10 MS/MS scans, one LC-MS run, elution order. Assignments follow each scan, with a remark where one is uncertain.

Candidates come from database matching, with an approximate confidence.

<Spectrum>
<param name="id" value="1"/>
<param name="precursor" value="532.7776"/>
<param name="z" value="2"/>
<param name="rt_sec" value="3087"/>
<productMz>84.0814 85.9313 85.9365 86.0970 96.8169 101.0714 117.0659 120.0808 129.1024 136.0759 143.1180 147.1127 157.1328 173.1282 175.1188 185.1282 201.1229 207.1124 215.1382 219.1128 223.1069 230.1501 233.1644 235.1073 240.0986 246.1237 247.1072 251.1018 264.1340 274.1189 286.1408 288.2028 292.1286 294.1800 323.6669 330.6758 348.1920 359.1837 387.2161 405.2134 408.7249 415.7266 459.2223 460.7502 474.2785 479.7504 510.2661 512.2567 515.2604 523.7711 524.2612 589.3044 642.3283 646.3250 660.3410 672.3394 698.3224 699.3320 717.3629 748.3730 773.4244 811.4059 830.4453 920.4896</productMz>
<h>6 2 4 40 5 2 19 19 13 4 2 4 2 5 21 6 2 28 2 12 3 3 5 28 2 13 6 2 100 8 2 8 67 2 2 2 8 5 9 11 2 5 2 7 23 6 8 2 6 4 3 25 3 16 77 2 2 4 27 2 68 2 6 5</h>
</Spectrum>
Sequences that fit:
#1 [Carbamidomethyl]-SFIADGNKR - 70%
Peak assignments:
ion	m/z
a2	264.1340
y6	660.3410
y7	773.4244
b2	292.1286
imm(L/I)	86.0970
y5	589.3044
y4	474.2785
y1	175.1188
imm(F)	120.0808
a1	117.0659
b3	405.2134
y7^2+	387.2161
b2-18	274.1189
y8^2+	460.7502
imm(K-17)	84.0814
int. IA	185.1282
y8	920.4896
prec-18^2+	523.7711
prec-17^2+	524.2612
y6-18	642.3283
y6^2+	330.6758
int. IA-28	157.1328

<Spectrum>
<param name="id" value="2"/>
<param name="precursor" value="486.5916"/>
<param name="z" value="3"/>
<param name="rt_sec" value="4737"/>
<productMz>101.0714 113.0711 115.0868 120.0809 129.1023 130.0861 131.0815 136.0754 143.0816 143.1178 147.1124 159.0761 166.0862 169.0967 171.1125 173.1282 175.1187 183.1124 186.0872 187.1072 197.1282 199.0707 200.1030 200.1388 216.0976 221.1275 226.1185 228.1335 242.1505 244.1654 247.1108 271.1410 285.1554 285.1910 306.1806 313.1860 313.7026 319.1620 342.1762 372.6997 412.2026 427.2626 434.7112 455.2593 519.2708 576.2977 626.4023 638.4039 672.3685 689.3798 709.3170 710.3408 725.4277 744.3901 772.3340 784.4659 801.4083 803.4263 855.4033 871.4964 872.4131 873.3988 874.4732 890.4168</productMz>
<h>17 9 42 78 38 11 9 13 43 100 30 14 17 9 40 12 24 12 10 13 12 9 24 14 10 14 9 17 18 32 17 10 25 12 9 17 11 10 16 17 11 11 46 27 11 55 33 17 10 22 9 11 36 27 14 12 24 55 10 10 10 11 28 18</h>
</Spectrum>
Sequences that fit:
#1 AAAGALITNTN[Deamidated]SQPK - 55%
#2 AAAGALITNTNSQ[Deamidated]PK - 25%
#3 AAAGALITN[Deamidated]TNSQPK - 15%
Positional isomers that this scan does not fully resolve.
Peak assignments under the best match:
ion	m/z
b2	143.0816
a2	115.0868
y1-18	129.1023
y2	244.1654
y1	147.1124
b6	455.2593
int. AAG	200.1030
int. GAL	242.1505
y8	890.4168
imm(Q)	101.0714
int. AGAL	313.1860
b5	342.1762
y4-18^2+	221.1275
a6	427.2626
y1-17	130.0861
y8-17	873.3988
b4	271.1410
y8-18	872.4131

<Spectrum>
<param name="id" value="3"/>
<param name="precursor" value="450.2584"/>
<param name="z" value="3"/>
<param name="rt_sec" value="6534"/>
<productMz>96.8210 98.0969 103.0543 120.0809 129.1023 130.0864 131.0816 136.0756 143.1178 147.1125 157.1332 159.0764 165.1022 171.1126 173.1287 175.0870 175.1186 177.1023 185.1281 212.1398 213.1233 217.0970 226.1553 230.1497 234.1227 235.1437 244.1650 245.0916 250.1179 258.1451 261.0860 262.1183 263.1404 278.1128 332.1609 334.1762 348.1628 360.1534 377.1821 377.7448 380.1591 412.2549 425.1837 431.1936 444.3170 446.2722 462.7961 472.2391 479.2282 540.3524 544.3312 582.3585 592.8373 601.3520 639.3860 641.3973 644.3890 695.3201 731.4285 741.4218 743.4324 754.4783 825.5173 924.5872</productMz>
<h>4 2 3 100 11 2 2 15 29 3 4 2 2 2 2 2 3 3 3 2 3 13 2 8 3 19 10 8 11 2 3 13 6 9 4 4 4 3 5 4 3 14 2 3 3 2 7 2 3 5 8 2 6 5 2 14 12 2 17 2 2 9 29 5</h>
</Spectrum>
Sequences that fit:
#1 FNYVALTKPAPK - 99%
Peak assignments:
ion	m/z
imm(F)	120.0809
y8	825.5173
int. VA-28	143.1178
int. YV-28	235.1437
imm(Y)	136.0756
y4	412.2549
y6	641.3973
b2	262.1183
int. NY-28	250.1179
y1-18	129.1023
y2	244.1650
y7	754.4783
int. NY	278.1128
y10^2+	544.3312
int. TK	230.1497
b2-17	245.0916
y9^2+	462.7961
int. YV	263.1404
y9	924.5872
int. NYV	377.1821
y11^2+	601.3520
y5	540.3524
int. YVA	334.1762
y7^2+	377.7448
int. AL-28	157.1332
int. AL	185.1281
y1	147.1125
a2	234.1227
int. VA	171.1126
y2-18	226.1553
y1-17	130.0864
b3	425.1837
int. TK-18	212.1398

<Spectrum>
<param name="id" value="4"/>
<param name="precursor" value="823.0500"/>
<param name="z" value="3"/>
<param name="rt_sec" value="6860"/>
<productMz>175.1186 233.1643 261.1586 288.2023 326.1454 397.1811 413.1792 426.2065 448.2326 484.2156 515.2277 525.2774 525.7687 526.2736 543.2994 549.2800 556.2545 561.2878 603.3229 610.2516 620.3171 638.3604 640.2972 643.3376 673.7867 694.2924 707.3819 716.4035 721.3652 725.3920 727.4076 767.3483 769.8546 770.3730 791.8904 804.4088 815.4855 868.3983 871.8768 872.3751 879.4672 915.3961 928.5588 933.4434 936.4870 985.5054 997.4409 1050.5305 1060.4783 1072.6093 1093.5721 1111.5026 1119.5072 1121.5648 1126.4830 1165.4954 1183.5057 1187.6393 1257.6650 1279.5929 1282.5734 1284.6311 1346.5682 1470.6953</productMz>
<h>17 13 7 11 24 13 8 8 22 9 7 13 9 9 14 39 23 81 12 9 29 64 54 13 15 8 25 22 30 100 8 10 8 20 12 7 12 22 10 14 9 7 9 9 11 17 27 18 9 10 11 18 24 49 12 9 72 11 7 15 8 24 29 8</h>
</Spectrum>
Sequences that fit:
#1 [Carbamidomethyl]-RPDVISPGGNAYGEEM[Oxidation]TATC[Carbamidomethyl]LR - 50%
#2 RPD[Carbamidomethyl]VISPGGNAYGEEM[Oxidation]TATC[Carbamidomethyl]LR - 15%
Positional isomers that this scan does not fully resolve.
Peak assignments under the best match:
ion	m/z
b6	725.3920
b11^2+	561.2878
y10	1183.5057
b5	638.3604
b11	1121.5648
y4	549.2800
y6	721.3652
y11	1346.5682
y5	620.3171
y8	997.4409
b6-18	707.3819
b12	1284.6311
y10-64	1119.5072
int. PGGN	326.1454
y7	868.3983
y3	448.2326
b10	1050.5305
y1	175.1186
y11^2+	673.7867
y16^2+ 13C	872.3751
int. PGGNA	397.1811
b4	525.2774
y9	1126.4830
b9	936.4870
y2	288.2023
a11	1093.5721
y16^2+	871.8768
y10-18	1165.4954
b8	879.4672
y8-64	933.4434
b10^2+ 13C	526.2736
b10^2+	525.7687
y11-64	1282.5734
b3	426.2065
b14	1470.6953
y17^2+	915.3961

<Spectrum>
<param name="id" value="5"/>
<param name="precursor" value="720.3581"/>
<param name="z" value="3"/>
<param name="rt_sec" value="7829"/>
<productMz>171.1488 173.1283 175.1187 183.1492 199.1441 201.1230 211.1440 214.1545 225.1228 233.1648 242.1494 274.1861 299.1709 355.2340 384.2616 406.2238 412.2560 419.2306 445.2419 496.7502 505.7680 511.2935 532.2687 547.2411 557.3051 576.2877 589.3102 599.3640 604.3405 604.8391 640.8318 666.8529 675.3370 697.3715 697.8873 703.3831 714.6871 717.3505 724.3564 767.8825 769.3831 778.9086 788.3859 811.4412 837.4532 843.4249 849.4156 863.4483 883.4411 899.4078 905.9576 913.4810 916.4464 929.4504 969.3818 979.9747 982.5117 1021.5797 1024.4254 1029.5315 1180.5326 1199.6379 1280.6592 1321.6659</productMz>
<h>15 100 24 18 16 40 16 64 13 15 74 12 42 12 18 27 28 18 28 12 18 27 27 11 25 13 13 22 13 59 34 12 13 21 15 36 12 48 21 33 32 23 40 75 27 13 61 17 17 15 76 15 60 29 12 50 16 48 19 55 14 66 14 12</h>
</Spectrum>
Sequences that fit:
#1 SLTGDQ[Deamidated]YLGSDPLPDGRPAAK - 90%
Peak assignments:
ion	m/z
a2	173.1283
y8	811.4412
y19^2+	979.9747
y10	1021.5797
b2	201.1230
y13^2+	640.8318
y18^2+	929.4504
y8^2+	406.2238
y10^2+	511.2935
y15^2+	778.9086
y6	599.3640
y14^2+	697.3715
y13	1280.6592
y16^2+	843.4249
prec-17^3+	714.6871

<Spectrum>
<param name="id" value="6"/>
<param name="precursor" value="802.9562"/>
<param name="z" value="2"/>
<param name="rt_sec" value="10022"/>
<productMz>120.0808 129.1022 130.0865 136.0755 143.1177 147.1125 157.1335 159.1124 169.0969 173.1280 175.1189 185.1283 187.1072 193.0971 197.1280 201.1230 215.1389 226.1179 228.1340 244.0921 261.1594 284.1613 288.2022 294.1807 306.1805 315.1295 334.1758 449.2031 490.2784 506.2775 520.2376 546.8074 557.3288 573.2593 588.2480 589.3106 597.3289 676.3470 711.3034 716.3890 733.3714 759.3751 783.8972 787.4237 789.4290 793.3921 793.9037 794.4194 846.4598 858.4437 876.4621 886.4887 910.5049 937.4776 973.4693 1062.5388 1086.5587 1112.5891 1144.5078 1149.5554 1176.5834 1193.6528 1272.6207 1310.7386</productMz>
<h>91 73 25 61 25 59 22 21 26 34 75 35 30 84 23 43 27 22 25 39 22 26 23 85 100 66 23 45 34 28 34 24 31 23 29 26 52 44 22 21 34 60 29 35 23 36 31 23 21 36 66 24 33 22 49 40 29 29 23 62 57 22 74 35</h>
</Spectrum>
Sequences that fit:
#1 REPLAETITVTVFK isolated at M+1 - 65%
Peak assignments:
ion	m/z
imm(F)	120.0808
y2	294.1807
y1-18	129.1022
y1	147.1125
b11-18^2+	597.3289
b12	1310.7386
b8	910.5049
b9^2+	506.2775
y1-17	130.0865
b10-18^2+	546.8074
b11-18	1193.6528

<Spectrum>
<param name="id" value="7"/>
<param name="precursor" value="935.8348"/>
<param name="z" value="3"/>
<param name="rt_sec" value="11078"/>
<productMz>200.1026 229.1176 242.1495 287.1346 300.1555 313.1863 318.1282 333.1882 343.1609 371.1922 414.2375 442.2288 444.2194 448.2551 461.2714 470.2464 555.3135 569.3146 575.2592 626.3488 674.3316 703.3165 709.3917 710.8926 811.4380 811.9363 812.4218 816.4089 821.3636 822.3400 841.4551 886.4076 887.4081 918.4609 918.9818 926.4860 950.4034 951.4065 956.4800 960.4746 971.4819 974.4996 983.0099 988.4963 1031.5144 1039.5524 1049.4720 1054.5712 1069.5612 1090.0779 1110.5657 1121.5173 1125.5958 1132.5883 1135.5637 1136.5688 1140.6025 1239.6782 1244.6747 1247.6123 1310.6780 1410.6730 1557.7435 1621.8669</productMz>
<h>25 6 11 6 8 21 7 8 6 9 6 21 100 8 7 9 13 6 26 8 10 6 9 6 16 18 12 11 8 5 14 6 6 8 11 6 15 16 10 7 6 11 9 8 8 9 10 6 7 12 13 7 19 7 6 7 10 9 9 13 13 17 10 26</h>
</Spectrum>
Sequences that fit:
#1 AAVEAIATLQSQPTLSINALQDVHGTR isolated at M+1 - 99%
Peak assignments:
ion	m/z
y15	1621.8669
b5	442.2288
int. ALQ	313.1863
y21^2+	1125.5958
y15^2+ 13C	811.9363
y15^2+	811.4380
y12	1310.6780
b6	555.3135
y10	1110.5657
y20^2+	1090.0779
y18-17^2+	974.4996
b3	242.1495
y17^2+	918.9818
y4	470.2464
y19^2+	1039.5524
y18^2+	983.0099
b8-18	709.3917
b4	371.1922
int. AVE	300.1555
b7	626.3488
y3	333.1882
a5	414.2375
y5	569.3146
int. QDV	343.1609

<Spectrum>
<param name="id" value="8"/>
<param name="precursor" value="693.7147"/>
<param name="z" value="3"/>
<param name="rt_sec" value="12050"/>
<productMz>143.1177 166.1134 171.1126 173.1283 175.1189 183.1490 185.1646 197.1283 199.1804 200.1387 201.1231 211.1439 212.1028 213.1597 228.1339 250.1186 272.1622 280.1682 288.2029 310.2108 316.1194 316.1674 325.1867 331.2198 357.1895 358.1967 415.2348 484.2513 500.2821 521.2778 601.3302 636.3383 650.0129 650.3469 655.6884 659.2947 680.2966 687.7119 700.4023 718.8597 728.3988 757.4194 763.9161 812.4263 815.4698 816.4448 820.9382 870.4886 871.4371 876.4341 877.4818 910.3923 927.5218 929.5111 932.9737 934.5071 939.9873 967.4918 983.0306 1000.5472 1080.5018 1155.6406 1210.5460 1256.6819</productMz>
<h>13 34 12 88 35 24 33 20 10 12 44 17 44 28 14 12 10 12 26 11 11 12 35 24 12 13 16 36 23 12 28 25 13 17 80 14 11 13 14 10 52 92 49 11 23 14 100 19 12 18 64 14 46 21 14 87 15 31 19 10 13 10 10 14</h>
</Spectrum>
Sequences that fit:
#1 LPNLNAALGVAQLEDLDRR isolated at M+1 - 99%
Peak assignments:
ion	m/z
y15^2+	820.9382
y17^2+	934.5071
y18^3+	655.6884
y16^2+	877.4818
y13^2+	728.3988
y14^2+	763.9161
y1	175.1189
b3	325.1867
y2^2+	166.1134
y11^2+	636.3383
y2	331.2198
a2	183.1490
y18^2+	983.0306
b2	211.1439
int. GVA	228.1339
prec-17^3+	687.7119
y4^2+	280.1682
y15-17^2+	812.4263

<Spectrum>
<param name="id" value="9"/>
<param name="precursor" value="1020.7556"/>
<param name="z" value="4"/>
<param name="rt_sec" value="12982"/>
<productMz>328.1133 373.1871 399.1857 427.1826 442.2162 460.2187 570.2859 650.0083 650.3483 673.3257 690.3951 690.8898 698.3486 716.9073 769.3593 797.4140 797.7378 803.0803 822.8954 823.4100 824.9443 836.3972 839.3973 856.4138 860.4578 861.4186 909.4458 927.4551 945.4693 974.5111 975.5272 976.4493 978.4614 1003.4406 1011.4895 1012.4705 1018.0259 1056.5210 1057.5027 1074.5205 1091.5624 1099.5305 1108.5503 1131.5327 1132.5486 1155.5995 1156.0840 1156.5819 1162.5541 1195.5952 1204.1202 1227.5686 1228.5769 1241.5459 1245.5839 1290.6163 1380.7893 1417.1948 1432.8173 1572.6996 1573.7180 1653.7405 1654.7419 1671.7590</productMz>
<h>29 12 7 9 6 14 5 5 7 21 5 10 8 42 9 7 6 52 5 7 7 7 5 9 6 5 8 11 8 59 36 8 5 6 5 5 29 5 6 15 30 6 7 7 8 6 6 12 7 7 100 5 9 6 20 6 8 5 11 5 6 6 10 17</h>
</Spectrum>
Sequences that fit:
#1 ALEGAQQASAFGNPDDVPQFSPMATDPLPQLDRPLMPR isolated at M+2 - 90%
Peak assignments:
ion	m/z
y21^2+	1204.1202
y17^2+	974.5111
y21^3+	803.0803
y12^2+	716.9073
y19^2+	1091.5624
y18^2+	1018.0259
int. PDD	328.1133
b13	1245.5839
b17	1671.7590
b11	1074.5205
int. PQFS	460.2187
int. PQF	373.1871
y12	1432.8173
b10	927.4551
b17-17	1654.7419
b9	856.4138
b13-18 13C	1228.5769
int. PDDV	427.1826
b10-18	909.4458
b7	698.3486
y14^2+	824.9443
y21-17^2+	1195.5952
y17^3+ 13C	650.3483
b12	1131.5327
b17-18	1653.7405
y20^2+	1155.5995
b11-17	1057.5027
y15^2+	860.4578
b9-17	839.3973
y17^3+	650.0083
b6	570.2859
b16	1572.6996
b11-18	1056.5210
y25^2+	1417.1948
b13-18	1227.5686

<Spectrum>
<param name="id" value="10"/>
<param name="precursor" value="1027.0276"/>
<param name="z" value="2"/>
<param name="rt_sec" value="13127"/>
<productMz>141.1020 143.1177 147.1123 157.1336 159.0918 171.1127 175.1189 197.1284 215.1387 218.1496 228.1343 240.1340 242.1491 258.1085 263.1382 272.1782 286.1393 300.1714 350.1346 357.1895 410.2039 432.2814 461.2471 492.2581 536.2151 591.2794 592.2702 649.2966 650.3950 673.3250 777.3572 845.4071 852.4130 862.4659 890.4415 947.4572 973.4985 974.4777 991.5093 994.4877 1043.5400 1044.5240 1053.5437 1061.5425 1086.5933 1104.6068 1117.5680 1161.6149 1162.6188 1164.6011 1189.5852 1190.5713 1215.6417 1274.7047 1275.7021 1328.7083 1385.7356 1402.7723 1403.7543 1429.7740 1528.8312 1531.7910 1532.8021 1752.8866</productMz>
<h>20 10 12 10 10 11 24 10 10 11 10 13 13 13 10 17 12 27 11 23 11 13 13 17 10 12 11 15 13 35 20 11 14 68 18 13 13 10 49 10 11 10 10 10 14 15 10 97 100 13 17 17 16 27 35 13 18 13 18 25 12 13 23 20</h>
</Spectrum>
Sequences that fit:
#1 LWGYEQLGIEPDAFTLAK isolated at M+2 - 99%
Peak assignments:
ion	m/z
y11 13C	1162.6188
y11	1161.6149
y8	862.4659
y9	991.5093
y12 13C	1275.7021
b2	300.1714
y12	1274.7047
y14 13C	1532.8021
b3	357.1895
b6	777.3572
y13-17	1385.7356
b7	890.4415
a2	272.1782
b10	1189.5852
y10	1104.6068
b5	649.2966
y10-18	1086.5933
y14	1531.7910
y4	432.2814
b8	947.4572
int. QL	242.1491
y9-18	973.4985
int. EQ	258.1085
y13	1402.7723
y6	650.3950
y1	147.1123
int. GYE	350.1346
int. LG	171.1127
y2	218.1496
int. WGYE	536.2151
int. LG-28	143.1177
imm(W)	159.0918
y9-17	974.4777
int. TL	215.1387
int. TL-18	197.1284

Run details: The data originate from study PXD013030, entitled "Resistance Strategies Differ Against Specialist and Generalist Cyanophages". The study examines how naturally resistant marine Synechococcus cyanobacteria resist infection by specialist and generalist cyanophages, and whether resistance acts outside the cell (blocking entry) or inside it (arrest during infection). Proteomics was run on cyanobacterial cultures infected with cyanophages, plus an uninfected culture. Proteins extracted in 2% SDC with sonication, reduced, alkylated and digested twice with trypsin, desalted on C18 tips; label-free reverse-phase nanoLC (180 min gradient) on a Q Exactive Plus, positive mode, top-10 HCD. The sample: organism: Synechococcus; treatment: cyanophage infection. Digest: trypsin. How were the ions fragmented? By HCD.